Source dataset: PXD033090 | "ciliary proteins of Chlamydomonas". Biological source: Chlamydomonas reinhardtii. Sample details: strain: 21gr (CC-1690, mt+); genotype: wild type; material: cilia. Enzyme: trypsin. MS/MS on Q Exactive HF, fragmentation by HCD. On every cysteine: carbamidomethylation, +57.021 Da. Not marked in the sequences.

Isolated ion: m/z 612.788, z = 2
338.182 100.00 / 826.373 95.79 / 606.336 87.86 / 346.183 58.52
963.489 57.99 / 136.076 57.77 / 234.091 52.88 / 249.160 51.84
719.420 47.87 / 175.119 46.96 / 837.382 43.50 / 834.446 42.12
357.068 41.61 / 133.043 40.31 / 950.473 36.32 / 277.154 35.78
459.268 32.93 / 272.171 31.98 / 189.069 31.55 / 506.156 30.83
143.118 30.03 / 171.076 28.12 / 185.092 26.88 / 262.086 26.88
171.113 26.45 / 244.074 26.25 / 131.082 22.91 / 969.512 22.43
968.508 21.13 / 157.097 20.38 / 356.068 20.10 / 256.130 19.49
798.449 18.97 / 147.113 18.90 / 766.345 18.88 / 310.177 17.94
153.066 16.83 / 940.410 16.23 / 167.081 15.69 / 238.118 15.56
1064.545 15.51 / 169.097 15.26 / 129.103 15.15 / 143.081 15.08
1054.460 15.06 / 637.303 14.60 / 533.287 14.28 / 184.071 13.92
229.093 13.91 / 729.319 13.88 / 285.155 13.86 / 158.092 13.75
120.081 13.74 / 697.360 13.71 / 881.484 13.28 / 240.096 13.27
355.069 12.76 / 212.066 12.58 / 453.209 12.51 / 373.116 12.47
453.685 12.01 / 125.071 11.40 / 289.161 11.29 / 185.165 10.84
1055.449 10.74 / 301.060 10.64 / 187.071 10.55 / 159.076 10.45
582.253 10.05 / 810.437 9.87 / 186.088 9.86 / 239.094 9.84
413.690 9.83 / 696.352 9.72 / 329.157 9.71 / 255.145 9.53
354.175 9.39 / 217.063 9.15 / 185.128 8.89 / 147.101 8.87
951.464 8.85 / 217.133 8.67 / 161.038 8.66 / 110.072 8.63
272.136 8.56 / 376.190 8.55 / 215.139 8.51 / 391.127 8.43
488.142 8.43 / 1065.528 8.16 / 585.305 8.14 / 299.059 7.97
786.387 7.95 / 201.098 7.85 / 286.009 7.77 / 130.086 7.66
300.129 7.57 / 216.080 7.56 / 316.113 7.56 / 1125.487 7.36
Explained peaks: 175.119 (y1 +R); 289.161 (y2 +N); 346.183 (y3 +G); 459.268 (y4 +I); 606.336 (y5 +F); 719.420 (y6 +I); 834.446 (y7 +D); 963.489 (y8 +E); 1064.545 (y9 +T); 262.086 (b2 +CT); 391.127 (b3 +E); 506.156 (b4 +D); 158.092 (y1-NH3); 272.136 (y2-NH3); 329.157 (y3-NH3); 244.074 (b2-H2O); 373.116 (b3-H2O); 488.142 (b4-H2O); 133.043 (a1); 234.091 (a2); 285.155 (IGN internal); 120.081 (imm F)
Ranking:
#1 CTEDIFIGNR | 99%
Elemental formula: C51H81N15O18S | Matched intensity: 32% | Order taken from the database: none